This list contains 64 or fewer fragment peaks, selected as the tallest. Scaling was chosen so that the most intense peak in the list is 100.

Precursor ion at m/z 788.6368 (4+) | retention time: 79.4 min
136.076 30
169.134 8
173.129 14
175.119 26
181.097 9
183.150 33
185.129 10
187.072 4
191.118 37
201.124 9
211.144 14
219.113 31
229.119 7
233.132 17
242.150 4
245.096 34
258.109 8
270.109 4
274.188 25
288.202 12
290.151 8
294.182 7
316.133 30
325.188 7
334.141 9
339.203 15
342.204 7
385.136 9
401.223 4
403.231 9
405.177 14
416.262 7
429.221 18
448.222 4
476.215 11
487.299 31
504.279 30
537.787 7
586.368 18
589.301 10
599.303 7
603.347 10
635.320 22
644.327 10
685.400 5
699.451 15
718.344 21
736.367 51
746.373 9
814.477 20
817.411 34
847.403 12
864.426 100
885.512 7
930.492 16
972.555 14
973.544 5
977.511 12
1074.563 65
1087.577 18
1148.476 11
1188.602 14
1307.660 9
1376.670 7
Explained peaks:
175.119 y1 +R
274.188 y2 +V
403.231 y3 +E
504.279 y4 +T
635.320 y5 +M
736.367 y6 +T
864.426 y7 +Q
977.511 y8 +I
1074.563 y9 +P
537.787 y9++
1188.602 y10 +N
1376.670 y12 +GM
219.113 b2 +AF
290.151 b3 +A
405.177 b4 +D
476.215 b5 +A
589.301 b6 +L
718.344 b7 +E
817.411 b8 +V
930.492 b9 +I
847.403 y7-NH3
191.118 a2
448.222 a5
173.129 internal LS-CO
183.150 internal IP-CO
185.129 internal AL
187.072 internal AD
201.124 internal LS
211.144 internal IP
229.119 internal EV
242.150 internal IQ
245.096 internal PM[Oxidation]
258.109 internal ADA
316.133 internal PM[Oxidation]A
325.188 internal NPI
334.141 internal FAD
339.203 internal PIQ
342.204 internal LEV
429.221 internal IPM[Oxidation]A
Leading candidate: AFADALEVIPM[Oxidation]ALSENSGMNPIQTMTEVR
Probability correct: 0.85
Could also be: AFADALEVIPMALSENSGM[Oxidation]NPIQTMTEVR 0.10
Modified residues: oxidation on M11
Calculated mass: 3150.5036 Da
Precursor mass error: +4.6 ppm
Share of listed intensity explained: 73%
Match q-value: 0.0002
Protein match: T-complex protein 1 subunit epsilon (CCT5, P48643)
Location: 450-478
Neutral mass: 3150.518 Da
Residues whose order the peaks leave open: A1-F2, P10-S17, G18-M19

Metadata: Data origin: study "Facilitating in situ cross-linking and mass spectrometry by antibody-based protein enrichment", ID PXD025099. Source organism: Homo sapiens. Conditions of this sample: treatment: no cross-linker; extract: anti-CCT antibody immunoprecipitation. Proteins were subjected to digestion with trypsin. Peptides were fragmented with HCD and the spectra were recorded on Q Exactive HF.